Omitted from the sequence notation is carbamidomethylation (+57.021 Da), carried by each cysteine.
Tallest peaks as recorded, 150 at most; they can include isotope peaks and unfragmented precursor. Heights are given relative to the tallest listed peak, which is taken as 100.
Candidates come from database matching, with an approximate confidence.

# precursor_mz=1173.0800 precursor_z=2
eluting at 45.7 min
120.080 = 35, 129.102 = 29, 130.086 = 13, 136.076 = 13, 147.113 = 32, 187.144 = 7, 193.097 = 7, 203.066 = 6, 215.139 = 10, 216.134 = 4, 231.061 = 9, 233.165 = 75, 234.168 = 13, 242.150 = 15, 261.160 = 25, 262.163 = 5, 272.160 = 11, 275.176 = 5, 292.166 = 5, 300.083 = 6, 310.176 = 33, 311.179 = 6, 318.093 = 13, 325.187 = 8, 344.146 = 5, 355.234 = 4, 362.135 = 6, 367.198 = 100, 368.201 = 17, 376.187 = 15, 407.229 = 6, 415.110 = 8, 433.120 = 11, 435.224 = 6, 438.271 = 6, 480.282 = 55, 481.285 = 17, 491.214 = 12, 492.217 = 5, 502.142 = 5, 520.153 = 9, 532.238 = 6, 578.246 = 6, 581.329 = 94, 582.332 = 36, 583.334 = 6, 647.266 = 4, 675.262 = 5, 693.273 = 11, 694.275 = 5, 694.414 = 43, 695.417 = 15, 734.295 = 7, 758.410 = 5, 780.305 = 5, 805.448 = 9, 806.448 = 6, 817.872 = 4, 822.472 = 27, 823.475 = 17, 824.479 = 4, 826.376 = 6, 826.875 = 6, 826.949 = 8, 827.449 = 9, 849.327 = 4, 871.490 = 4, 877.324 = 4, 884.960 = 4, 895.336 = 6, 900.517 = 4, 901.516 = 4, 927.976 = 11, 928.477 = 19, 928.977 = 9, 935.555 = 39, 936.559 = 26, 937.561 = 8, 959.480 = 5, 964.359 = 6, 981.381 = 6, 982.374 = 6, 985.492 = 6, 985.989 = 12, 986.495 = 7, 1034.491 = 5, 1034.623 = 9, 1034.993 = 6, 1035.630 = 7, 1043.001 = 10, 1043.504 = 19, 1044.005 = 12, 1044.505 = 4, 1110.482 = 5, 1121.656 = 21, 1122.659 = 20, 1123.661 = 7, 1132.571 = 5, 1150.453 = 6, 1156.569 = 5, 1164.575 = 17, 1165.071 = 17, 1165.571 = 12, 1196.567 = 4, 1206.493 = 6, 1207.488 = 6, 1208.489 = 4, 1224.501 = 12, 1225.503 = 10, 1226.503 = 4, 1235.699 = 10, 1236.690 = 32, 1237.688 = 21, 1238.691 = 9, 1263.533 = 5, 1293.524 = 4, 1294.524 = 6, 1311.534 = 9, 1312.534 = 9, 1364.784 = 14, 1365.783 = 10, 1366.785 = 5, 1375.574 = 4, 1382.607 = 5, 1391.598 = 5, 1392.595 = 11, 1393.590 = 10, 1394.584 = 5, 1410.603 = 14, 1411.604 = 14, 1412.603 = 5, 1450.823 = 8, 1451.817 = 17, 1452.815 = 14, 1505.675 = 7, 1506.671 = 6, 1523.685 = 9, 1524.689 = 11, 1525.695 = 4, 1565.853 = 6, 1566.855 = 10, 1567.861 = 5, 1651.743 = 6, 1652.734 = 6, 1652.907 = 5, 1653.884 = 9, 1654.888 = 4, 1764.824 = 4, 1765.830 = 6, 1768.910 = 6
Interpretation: FIDDSDSNSKN(+0.98)SVLQITLGYK (0.95)
Modified residues: deamidation on N11; Theoretical neutral mass: 2344.1434 Da; Backbone bonds with an ion: 19 of 20; From protein: Outer membrane protein beta-barrel domain-containing protein (CTM62_11425, A0A2D3L9X3); Protein's organism: Prevotella intermedia; Observed mass: 2344.145 Da; Order taken from the database: F1-I2
Ions assigned: immonium F at 120.080 | y1-H2O at 129.102 | y1-NH3 at 130.086 | immonium Y at 136.076 | y1 at 147.113 | internal IT-CO at 187.144 | internal DS at 203.066 | internal IT at 215.139 | internal SK at 216.134 | internal DD at 231.061 | a2 at 233.165 | a2 13C at 234.168 | internal LQ at 242.150 | b2 at 261.160 | b2 13C at 262.163 | internal TLG at 272.160 | y2-H2O at 292.166 | internal DDS-H2O at 300.083 | y2 at 310.176 | y2 13C at 311.179 | internal DDS at 318.093 | internal IDD at 344.146 | internal LQI at 355.234 | y3 at 367.198 | y3 13C at 368.201 | b3 at 376.187 | internal DDSD at 433.120 | internal TLGY at 435.224 | y4 at 480.282 | y4 13C at 481.285 | b4 at 491.214 | b4 13C at 492.217 | b5 at 578.246 | y5 at 581.329 | y5 13C at 582.332 | y5 13C2 at 583.334 | b12-H2O++ at 647.266 | b6-H2O at 675.262 | b6 at 693.273 | b6 13C at 694.275 | y6 at 694.414 | y6 13C at 695.417 | b7 at 780.305 | y7-NH3 at 805.448 | y7-NH3 13C at 806.448 | y7 at 822.472 | y7 13C at 823.475 | y7 13C2 at 824.479 | b15++ at 826.376 | b15++ 13C at 826.875 | y15++ at 826.949 | y15++ 13C at 827.449 | b8-NH3 at 877.324 | y17++ at 927.976 | y17++ 13C at 928.477 | y17++ 13C2 at 928.977 | y8 at 935.555 | y8 13C at 936.559 | y8 13C2 at 937.561 | b9-NH3 at 964.359 | b9 at 981.381 | y18++ at 985.492 | y18++ 13C at 985.989 | y18++ 13C2 at 986.495 | y19-NH3++ at 1034.491 | y9 at 1034.623 | y19-NH3++ 13C at 1034.993 | y9 13C at 1035.630 | y19++ at 1043.001 | y19++ 13C at 1043.504 | y19++ 13C2 at 1044.005 | y19++ 13C3 at 1044.505 | y10 at 1121.656 | y10 13C at 1122.659 | y10 13C2 at 1123.661 | precursor-NH3++ at 1164.575 | precursor-NH3++ 13C at 1165.071 | precursor-NH3++ 13C2 at 1165.571 | b11-H2O at 1206.493 | b11-H2O 13C at 1207.488 | b11-H2O 13C2 at 1208.489 | b11 at 1224.501 | b11 13C at 1225.503 | b11 13C2 at 1226.503 | y11 at 1236.690 | y11 13C at 1237.688 | y11 13C2 at 1238.691 | b12-H2O at 1293.524 | b12-H2O 13C at 1294.524 | b12 at 1311.534 | b12 13C at 1312.534 | y12 at 1364.784 | y12 13C at 1365.783 | y12 13C2 at 1366.785 | a13 at 1382.607 | b13-H2O at 1392.595 | b13-H2O 13C at 1393.590 | b13-H2O 13C2 at 1394.584 | b13 at 1410.603 | b13 13C at 1411.604 | b13 13C2 at 1412.603 | y13 at 1451.817 | y13 13C at 1452.815 | b14-H2O at 1505.675 | b14-H2O 13C at 1506.671 | b14 at 1523.685 | b14 13C at 1524.689 | b14 13C2 at 1525.695 | y14 at 1565.853 | y14 13C at 1566.855 | y14 13C2 at 1567.861 | b15 at 1651.743 | b15 13C at 1652.734 | b16 at 1764.824 | b16 13C at 1765.830

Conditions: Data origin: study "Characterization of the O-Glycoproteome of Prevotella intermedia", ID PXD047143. This one is from Prevotella intermedia ATCC 25611 = DSM 20706. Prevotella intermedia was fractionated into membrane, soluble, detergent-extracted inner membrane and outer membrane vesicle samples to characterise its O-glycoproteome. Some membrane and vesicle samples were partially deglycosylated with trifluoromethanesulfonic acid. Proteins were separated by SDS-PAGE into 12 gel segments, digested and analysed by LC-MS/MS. Sample details: strain: ATCC 25611. Enzymatic digestion was performed using trypsin. Recorded on Orbitrap Fusion Lumos.